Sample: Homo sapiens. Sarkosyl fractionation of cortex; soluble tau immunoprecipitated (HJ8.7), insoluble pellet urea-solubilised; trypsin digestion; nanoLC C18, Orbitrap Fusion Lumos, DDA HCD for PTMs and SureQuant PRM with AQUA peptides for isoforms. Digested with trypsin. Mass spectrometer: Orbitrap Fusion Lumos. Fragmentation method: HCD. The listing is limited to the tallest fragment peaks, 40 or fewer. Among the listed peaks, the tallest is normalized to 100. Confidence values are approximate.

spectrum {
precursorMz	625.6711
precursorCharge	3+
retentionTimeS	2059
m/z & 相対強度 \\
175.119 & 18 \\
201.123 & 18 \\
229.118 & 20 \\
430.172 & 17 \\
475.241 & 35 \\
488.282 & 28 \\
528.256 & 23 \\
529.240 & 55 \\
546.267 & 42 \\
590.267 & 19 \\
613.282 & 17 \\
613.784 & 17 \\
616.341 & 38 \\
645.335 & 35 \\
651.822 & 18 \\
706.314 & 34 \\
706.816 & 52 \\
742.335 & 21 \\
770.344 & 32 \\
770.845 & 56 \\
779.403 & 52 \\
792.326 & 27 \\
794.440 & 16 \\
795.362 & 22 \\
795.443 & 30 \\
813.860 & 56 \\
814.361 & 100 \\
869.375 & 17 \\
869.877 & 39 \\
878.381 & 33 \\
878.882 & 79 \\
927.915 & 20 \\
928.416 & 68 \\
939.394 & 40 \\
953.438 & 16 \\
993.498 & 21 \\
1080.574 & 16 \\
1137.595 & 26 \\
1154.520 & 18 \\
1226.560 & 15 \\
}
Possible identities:
#1 [Carbamyl]-AKEPTKLADVYQAELR, probability 30%
Measured neutral mass: 1873.991 Da
Peak assignments: 175.12 [y1]; 488.28 [y4]; 616.34 [y5]; 779.40 [y6]; 794.44 [b7-NH3]; 993.50 [y8]